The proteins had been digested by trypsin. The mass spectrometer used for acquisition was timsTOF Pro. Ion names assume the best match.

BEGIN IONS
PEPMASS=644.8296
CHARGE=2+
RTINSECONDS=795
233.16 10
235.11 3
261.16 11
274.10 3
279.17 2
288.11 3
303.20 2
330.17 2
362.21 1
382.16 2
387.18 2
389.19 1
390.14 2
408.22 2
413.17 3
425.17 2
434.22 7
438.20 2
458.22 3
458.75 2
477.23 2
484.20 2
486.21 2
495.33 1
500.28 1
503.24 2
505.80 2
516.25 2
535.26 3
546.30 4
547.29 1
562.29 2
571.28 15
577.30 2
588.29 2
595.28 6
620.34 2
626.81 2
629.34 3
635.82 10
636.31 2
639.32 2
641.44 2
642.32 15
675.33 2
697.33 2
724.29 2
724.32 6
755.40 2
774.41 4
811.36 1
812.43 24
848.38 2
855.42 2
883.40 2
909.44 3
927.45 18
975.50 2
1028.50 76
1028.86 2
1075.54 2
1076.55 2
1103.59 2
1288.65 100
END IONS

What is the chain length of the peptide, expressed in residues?
Number of residues: 12.

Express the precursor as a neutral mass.
Result 1287.645 Da; calc: (m/z − 1.00728) × 2.

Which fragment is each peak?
[(434.22, "y(4)"), (571.28, "y(5)"), (642.32, "y(6)"), (755.40, "y(7)"), (812.43, "y(8)"), (927.45, "y(9)"), (1028.50, "y(10)"), (261.16, "b(2)"), (362.21, "b(3)"), (477.23, "b(4)"), (909.44, "y(9)-H2O"), (562.29, "y(11)-H2O^2"), (516.25, "b(5)-H2O"), (629.34, "b(6)-H2O"), (233.16, "a(2)"), (635.82, "parent-H2O^2"), (1288.65, "parent"), (274.10, "internal TDG"), (330.17, "internal ITD"), (387.18, "internal ITDG")]

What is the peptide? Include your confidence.
FITDGLAHESAK
Assignment confidence: very high, 99%

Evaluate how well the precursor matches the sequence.
The calculated m/z equals 644.8302; accordingly, the error equals -1.0 ppm.